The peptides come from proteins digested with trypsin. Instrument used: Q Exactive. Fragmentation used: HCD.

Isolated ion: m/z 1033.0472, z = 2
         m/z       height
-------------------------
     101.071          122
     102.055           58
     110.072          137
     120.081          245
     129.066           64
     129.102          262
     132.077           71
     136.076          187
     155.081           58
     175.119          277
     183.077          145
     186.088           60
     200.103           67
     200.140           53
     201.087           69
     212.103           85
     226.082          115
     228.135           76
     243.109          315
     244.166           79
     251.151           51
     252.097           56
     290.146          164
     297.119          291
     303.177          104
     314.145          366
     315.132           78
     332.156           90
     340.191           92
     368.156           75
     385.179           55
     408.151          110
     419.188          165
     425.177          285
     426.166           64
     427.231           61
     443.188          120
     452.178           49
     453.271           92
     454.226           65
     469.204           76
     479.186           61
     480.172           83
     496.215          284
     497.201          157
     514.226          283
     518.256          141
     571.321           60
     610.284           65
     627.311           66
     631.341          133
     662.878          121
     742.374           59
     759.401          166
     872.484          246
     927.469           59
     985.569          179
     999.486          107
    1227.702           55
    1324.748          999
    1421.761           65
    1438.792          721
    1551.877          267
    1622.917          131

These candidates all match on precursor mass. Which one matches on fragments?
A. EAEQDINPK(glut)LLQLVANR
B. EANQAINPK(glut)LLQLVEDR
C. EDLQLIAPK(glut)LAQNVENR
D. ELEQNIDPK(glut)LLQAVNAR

B; EANQAINPK(glut)LLQLVEDR.

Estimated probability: 90%
Interpreted peaks: 101.071: Q immonium; 102.055: a1; 175.119: y1; 183.077: b2-H2O; 186.088: internal AN; 200.103: internal QA; 200.140: internal IN-CO; 201.087: b2; 212.103: internal NP; 228.135: internal IN; 243.109: internal NQ; 290.146: y2; 297.119: b3-H2O; 314.145: internal ANQ; 315.132: b3; 419.188: y3; 425.177: b4-H2O; 426.166: b4-NH3; 427.231: internal NQAI; 443.188: b4; 453.271: internal PK(glut)L; 454.226: internal NPK(glut); 496.215: b5-H2O; 497.201: b5-NH3; 514.226: b5; 518.256: y4; 610.284: b6-NH3; 627.311: b6; 631.341: y5; 662.878: y10^2+; 742.374: y6-NH3; 759.401: y6; 872.484: y7; 985.569: y8; 1227.702: y9; 1324.748: y10; 1421.761: y11-NH3; 1438.792: y11; 1551.877: y12; 1622.917: y13